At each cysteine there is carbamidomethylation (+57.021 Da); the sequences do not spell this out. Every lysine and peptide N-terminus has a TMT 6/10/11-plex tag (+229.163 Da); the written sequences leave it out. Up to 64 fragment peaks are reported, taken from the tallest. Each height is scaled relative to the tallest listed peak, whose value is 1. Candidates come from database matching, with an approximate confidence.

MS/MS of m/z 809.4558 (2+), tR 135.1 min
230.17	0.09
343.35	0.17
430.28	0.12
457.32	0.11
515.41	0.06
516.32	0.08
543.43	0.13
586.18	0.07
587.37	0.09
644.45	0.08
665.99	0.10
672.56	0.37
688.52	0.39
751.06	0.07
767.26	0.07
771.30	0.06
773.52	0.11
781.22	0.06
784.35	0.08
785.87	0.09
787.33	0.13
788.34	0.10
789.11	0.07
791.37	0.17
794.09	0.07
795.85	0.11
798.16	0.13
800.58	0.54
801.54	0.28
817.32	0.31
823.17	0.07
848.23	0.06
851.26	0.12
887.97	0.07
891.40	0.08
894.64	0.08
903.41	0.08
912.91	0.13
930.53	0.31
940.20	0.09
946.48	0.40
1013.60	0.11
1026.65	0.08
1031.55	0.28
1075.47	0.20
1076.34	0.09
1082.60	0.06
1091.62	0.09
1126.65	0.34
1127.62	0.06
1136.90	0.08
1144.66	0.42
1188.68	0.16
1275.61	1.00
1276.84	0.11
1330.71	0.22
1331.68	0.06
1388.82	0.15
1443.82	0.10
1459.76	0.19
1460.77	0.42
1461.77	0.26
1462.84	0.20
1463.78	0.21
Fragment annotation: 343.35 -> b1 | 430.28 -> b2 | 457.32 -> y3-NH3 | 515.41 -> a3 | 543.43 -> b3 | 587.37 -> y4 | 644.45 -> a4 | 672.56 -> b4 | 688.52 -> y5 | 773.52 -> a5 | 800.58 -> precursor-H2O^2 | 817.32 -> y6 | 930.53 -> b6 | 946.48 -> y7 | 1013.60 -> b7-H2O | 1031.55 -> b7 | 1075.47 -> y8 | 1076.34 -> y8 M+1 | 1126.65 -> b8-H2O | 1127.62 -> b8-H2O M+1 | 1144.66 -> b8 | 1188.68 -> y9 | 1275.61 -> y10 | 1330.71 -> b9 | 1331.68 -> b9 M+1 | 1443.82 -> b10
Putative peptide: LSLEEETLWLR, 0.99
Mods: only the fixed ones
Elemental formula: C71[13C]4H121N16[15N]O22
Monoisotopic mass: 1616.8977 Da
Error: -0.4 ppm
Bonds covered: 10 of 10
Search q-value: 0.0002
Order taken from the database: none

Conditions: organism=Homo sapiens. Proteins were subjected to digestion with trypsin. The instrument in this experiment was Orbitrap Fusion Lumos; ions were fragmented by CID. Fragment masses are of low resolution, good to about 0.5 m/z.